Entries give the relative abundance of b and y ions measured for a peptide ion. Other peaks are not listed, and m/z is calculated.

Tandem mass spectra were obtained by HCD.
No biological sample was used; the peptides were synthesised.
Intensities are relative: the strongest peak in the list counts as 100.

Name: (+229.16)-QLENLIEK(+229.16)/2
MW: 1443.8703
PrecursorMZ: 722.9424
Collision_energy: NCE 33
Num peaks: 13
358.229 100 b1+
376.276 46 y1+
471.313 42 b2+
505.318 48 y2+
600.355 52 b3+
618.402 45 y3+
731.486 24 y4+
827.482 37 b5+
845.529 49 y5+
940.567 22 b6+
974.572 37 y6+
1069.609 19 b7+
1087.656 63 y7+

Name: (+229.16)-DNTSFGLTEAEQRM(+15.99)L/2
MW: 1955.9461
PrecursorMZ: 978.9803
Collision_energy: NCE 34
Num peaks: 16
279.137 6 y2+
345.197 100 b1+
459.240 39 b2+
560.288 39 b3+
563.297 22 y4+
647.320 50 b4+
763.377 11 y6+
794.388 33 b5+
839.915 39 b13++
851.410 56 b6+
964.494 50 b7+
1065.541 22 b8+
1194.584 33 b9+
1265.621 17 b10+
1394.664 22 b11+
1522.722 11 b12+

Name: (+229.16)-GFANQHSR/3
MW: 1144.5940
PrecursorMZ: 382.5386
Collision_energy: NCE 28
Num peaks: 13
175.119 37 y1+
200.109 43 y3++
262.151 80 y2+
264.138 7 y4++
287.192 17 b1+
321.159 10 y5++
399.210 99 y3+
434.260 100 b2+
505.297 90 b3+
527.268 29 y4+
619.340 68 b4+
641.311 15 y5+
747.399 22 b5+